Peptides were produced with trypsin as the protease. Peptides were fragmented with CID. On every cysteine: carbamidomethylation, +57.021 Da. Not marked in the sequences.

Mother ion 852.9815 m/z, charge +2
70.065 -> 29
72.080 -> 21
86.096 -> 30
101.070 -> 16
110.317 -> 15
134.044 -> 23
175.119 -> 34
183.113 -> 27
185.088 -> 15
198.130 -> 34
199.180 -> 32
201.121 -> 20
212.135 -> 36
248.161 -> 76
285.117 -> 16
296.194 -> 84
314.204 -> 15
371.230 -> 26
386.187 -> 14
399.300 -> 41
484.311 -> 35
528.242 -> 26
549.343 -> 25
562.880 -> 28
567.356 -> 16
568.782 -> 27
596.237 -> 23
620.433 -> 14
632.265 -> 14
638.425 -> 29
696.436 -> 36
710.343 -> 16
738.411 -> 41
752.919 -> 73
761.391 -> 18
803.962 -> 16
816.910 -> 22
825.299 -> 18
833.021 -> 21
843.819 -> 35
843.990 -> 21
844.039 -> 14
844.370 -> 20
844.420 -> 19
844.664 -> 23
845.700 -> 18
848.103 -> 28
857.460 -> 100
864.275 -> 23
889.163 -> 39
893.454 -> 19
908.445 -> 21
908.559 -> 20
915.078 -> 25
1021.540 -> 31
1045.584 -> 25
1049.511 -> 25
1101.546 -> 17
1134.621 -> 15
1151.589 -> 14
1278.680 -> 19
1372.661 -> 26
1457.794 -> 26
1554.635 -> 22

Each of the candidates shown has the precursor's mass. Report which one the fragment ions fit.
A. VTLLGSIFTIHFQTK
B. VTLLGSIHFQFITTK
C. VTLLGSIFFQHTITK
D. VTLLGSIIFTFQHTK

The answer is D. Matched b and y fragment ions: 9 for A, 9 for B, 9 for C and 11 for D.

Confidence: 99%
Peak annotations: 72.08 [V immonium]; 86.10 [L/I immonium]; 101.07 [Q immonium]; 183.11 [b2-H2O]; 201.12 [b2]; 248.16 [y2]; 296.19 [b3-H2O]; 314.20 [b3]; 484.31 [b5]; 752.92 [y13++]; 761.39 [y6]; 843.99 [prec-H2O++]; 908.45 [y7]; 1021.54 [y8]; 1134.62 [y9]; 1278.68 [y11]; 1457.79 [b13]